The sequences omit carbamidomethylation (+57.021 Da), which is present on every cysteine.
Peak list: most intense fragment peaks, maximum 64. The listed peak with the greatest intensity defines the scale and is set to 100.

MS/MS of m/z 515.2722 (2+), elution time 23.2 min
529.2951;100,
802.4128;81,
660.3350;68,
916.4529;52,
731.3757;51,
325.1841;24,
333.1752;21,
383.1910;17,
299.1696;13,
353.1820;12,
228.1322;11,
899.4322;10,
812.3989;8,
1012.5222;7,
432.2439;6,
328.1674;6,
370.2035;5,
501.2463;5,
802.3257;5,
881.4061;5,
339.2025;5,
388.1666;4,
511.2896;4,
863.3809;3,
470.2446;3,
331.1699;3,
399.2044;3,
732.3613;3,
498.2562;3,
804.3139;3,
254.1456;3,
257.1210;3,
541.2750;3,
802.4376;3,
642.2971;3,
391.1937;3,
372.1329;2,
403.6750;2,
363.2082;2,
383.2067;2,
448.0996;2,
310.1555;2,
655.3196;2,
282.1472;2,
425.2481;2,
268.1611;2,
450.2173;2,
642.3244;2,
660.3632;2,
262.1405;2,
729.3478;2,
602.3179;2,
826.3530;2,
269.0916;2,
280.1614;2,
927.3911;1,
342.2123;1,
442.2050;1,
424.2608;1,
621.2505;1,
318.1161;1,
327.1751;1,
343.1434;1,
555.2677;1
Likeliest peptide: INAAMPVADK
Confidence in the match: very high, 99%
Elemental formula: C44H76N12O14S; Matched intensity: 78%; Cleavages seen: 8 of 9; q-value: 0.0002; Source protein: Porin (CCNA_02741, A0A0H3CBE4); Residues: 158-167; Cleavage: one end was not made by the enzyme; Residues whose order the peaks leave open: D9-K10
Peak assignments: 228.1322 b2, 257.1210 int NAA, 262.1405 y2, 282.1472 b3-17, 299.1696 b3, 328.1674 int MPV, 333.1752 y3, 342.2123 a4, 353.1820 b4-17, 370.2035 b4, 383.1910 int PVAD, 399.2044 int AMPV, 432.2439 y4, 450.2173 y9-17(2+), 501.2463 b5, 511.2896 y5-18, 529.2951 y5, 642.3244 y6-18, 660.3350 y6, 731.3757 y7, 802.4128 y8, 899.4322 y9-17, 916.4529 y9

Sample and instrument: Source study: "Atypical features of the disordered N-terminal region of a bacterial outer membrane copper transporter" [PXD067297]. The sample was obtained from Caulobacter vibrioides NA1000. Protease: trypsin. Data were collected on timsTOF Pro.